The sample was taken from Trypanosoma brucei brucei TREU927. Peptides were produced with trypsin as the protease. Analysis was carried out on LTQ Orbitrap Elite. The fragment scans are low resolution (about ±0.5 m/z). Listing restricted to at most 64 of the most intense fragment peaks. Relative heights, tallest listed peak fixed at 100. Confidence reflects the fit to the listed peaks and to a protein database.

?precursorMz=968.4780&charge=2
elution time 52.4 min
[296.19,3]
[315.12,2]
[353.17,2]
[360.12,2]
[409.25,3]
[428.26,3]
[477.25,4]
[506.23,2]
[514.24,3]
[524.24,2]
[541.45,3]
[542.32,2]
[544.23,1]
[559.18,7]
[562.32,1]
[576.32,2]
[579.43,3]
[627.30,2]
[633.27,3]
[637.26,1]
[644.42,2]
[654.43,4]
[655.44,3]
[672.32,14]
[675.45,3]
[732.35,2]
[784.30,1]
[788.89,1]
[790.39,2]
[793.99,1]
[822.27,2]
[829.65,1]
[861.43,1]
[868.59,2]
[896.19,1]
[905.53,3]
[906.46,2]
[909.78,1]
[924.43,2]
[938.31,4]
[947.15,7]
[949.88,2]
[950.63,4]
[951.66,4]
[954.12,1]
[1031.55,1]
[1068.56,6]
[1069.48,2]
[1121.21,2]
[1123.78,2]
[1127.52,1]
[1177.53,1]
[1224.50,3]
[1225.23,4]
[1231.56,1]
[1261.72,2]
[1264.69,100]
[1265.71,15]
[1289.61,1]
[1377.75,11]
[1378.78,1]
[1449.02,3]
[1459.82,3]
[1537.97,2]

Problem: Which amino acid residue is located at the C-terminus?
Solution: Arginine [R].

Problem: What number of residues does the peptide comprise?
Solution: It has 18 residues.

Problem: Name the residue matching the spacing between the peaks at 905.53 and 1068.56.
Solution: The peaks are 163.03 apart, matching tyrosine (Y) with residue mass 163.06.

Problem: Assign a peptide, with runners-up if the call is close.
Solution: {"LMDQALPVYDDVVTGSGR": "near certain"}

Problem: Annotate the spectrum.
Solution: 477.25 (y5), 559.18 (b5), 576.32 (y6), 654.43 (b6-18), 672.32 (b6), 675.45 (y7), 790.39 (y8), 905.53 (y9), 906.46 (y9 13C), 1031.55 (b9), 1068.56 (y10), 1069.48 (y10 13C), 1264.69 (y12), 1265.71 (y12 13C), 1377.75 (y13), 1378.78 (y13 13C), 1459.82 (b13)

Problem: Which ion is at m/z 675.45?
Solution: The ion y7 gives the peak at m/z 675.45; it corresponds to the last 7 residues (VVTGSGR), charge 1+.